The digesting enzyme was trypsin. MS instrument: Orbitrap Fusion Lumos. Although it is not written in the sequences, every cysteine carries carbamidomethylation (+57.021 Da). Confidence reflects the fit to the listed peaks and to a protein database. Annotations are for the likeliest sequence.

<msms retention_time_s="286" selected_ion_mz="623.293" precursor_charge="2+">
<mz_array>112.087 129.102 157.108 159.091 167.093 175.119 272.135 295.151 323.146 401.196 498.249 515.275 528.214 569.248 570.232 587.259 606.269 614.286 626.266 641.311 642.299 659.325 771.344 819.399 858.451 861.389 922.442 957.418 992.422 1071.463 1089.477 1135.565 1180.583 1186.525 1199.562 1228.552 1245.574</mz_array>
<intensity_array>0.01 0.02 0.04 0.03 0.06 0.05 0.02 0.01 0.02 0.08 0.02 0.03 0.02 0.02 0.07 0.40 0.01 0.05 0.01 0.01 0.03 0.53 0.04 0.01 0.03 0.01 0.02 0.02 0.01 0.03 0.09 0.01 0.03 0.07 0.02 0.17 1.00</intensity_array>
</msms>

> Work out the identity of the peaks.
y1 at 175.119, y5 at 659.325, y7 at 861.389, y8 at 992.422, y9 at 1089.477, b5 at 587.259, b7 at 771.344, b8 at 957.418, b9 at 1071.463, y1-H2O at 157.108, y2-NH3 at 272.135, y5-H2O at 641.311, y5-NH3 at 642.299, b5-H2O at 569.248, b5-NH3 at 570.232, p-H2O++ at 614.286, p at 1245.574, PMSDP internal at 528.214, imm. R-NH3 at 112.087, imm. W at 159.091

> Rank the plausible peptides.
RPMSDPSWNR [almost certain, 99%]